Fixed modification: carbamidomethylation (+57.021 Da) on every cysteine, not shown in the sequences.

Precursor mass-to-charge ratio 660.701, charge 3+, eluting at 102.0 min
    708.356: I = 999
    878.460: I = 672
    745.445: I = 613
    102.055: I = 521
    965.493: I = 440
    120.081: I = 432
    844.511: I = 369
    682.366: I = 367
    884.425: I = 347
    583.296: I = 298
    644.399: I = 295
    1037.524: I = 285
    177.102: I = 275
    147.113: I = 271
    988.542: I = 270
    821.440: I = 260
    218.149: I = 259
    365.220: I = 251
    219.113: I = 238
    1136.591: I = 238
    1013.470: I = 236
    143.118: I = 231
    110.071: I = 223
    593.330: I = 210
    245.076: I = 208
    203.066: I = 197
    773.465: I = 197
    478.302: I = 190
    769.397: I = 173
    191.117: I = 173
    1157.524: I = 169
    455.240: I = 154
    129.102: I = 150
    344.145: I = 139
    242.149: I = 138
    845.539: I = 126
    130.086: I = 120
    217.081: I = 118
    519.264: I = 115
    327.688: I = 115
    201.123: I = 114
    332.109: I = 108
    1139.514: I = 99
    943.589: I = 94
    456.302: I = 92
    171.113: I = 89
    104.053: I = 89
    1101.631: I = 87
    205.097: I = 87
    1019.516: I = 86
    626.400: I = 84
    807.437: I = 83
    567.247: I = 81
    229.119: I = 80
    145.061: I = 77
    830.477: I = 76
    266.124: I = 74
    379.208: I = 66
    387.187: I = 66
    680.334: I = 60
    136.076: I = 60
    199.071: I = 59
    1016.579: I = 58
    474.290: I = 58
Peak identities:
147.113 y1
474.290 y4
644.399 y6
745.445 y7
844.511 y8
943.589 y9
242.149 b2
708.356 b6
807.437 b7
1037.524 b9
519.264 b9²⁺
1136.591 b10
129.102 y1-H2O
130.086 y1-NH3
1019.516 b9-H2O
387.187 int TGID
102.055 immonium E
110.071 immonium H
Possible identities:
  IQVEHTVTEVVTGIDIVK | 0.90
Molecular formula: C88H150N22O29 | Explained intensity: 36% | Backbone bonds with an ion: 9 of 17 | Residues whose order the peaks leave open: I1-Q2, V3-T6, T8-E9, G13-I14, D15-V17
Probably co-isolated: GFIHQVSDESGLDDLFAK, charge 3, m/z 659.99; its peaks: b2 205.097, y2 218.149, y3 365.220, b4 455.240, y4 478.302, b5 583.296, y5 593.330, b6 682.366, b7 769.397, y7 821.440, y8 878.460, b8 884.425, y9 965.493, b9 1013.470, b11 1157.524

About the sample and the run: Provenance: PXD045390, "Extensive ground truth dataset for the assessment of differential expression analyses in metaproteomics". The proteins had been digested by trypsin. Measured on Orbitrap Exploris 480 (HCD).